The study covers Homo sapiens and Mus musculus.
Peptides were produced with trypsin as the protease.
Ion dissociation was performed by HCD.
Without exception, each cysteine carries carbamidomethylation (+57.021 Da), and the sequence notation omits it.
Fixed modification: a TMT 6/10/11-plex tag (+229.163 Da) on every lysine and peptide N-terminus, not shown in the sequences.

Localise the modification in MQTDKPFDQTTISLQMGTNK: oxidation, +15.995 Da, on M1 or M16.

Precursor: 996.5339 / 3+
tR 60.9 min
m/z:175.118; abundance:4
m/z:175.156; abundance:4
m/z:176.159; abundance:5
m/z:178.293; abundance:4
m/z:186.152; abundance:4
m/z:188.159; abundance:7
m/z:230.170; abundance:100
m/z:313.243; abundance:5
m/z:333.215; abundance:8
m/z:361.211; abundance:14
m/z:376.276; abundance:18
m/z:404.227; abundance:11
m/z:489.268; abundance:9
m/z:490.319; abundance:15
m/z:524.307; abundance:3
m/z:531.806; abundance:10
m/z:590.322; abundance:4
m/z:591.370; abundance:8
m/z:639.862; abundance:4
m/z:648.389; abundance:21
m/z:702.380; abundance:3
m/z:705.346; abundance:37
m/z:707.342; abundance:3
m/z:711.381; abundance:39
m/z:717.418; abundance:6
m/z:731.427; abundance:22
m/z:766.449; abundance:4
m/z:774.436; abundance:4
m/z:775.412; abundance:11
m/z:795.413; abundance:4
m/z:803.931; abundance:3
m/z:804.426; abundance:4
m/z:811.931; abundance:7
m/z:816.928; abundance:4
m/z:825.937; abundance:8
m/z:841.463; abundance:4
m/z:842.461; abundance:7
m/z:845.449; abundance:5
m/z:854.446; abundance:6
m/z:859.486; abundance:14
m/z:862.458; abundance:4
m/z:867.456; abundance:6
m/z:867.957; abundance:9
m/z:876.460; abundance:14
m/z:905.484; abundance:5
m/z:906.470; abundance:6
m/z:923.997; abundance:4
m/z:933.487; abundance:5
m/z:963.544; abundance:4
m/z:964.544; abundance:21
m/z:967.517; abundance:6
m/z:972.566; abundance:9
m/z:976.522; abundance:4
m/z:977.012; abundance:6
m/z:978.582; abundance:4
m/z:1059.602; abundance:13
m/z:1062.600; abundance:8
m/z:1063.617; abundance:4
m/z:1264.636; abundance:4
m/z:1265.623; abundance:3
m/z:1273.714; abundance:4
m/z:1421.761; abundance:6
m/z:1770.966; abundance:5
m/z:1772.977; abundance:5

When tested against b4 at 705.346, b8++ at 711.381 and b11++ at 876.460, the placement at M16 holds and the placement at M1 does not. It is on M16, making the peptide MQTDKPFDQTTISLQM(ox)GTNK.

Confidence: 99%
Annotation: 230.170 = whole tag | 333.215 = a1 | 361.211 = b1 | 376.276 = y1 | 489.268 = b2 | 490.319 = y2 | 531.806 = b5++ | 590.322 = b3 | 591.370 = y3 | 648.389 = y4 | 702.380 = b8-H2O++ | 705.346 = b4 | 711.381 = b8++ | 717.418 = internal-DKPF | 731.427 = y5-CH4SO | 775.412 = b9++ | 795.413 = y5 | 816.928 = b10-H2O++ | 825.937 = b10++ | 859.486 = y6-CH4SO | 867.456 = b11-H2O++ | 867.957 = b11-NH3++ | 876.460 = b11++ | 905.484 = y6-H2O | 906.470 = y6-NH3 | 923.997 = b12-H2O++ | 967.517 = b13-H2O++ | 972.566 = y7-CH4SO | 976.522 = b13++ | 1059.602 = y8-CH4SO | 1062.600 = b5 | 1421.761 = b8